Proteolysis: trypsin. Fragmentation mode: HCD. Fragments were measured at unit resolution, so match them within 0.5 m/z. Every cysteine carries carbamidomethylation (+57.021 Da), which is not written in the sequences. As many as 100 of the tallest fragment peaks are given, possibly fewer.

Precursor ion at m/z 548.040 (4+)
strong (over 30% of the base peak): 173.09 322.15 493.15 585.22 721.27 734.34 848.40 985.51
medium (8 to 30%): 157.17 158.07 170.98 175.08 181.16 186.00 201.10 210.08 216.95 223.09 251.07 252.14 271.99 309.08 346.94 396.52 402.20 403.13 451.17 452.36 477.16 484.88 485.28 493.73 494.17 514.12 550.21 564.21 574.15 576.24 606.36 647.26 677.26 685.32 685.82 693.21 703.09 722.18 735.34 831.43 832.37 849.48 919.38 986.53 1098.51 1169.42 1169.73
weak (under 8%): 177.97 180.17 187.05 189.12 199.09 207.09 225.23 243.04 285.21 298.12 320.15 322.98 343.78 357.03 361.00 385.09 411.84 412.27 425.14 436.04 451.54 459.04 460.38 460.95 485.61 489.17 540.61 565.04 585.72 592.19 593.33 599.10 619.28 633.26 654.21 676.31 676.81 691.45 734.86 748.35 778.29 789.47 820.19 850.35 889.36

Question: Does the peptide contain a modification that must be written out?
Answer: None.

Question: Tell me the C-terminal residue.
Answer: R (arginine).

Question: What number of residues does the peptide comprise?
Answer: Peptide length = 20 residues.

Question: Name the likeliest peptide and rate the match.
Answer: TDGKGDFVSLALHNGLLEFR (confidence 0.99)

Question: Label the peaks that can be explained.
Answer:
158.07  y1-NH3
175.08  y1
189.12  a2
199.09  b2-H2O
216.95  b2
322.15  y2
385.09  b4-NH3
402.20  b4
451.17  y3
493.15  y8^2+
564.21  y4
565.04  y4 M+1
574.15  b6
585.22  y10^2+
677.26  y5
685.32  y12^2+
693.21  a7
721.27  b7
722.18  b7 M+1
734.34  y6
734.86  y13^2+
848.40  y7
849.48  y7 M+1
889.36  b9-H2O
985.51  y8
986.53  y8 M+1
1098.51  y9
1169.73  y10

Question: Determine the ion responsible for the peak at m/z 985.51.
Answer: The ion observed at m/z 985.51 is y8. It represents the last 8 residues (HNGLLEFR), charge 1+.

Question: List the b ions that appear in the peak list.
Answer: b2, b4, b6 and b7.

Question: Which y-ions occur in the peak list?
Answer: y1, y2, y3, y4, y5, y6, y7, y8, y9, y10, y12 and y13.

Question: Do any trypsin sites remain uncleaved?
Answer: Uncut after K4; total 1.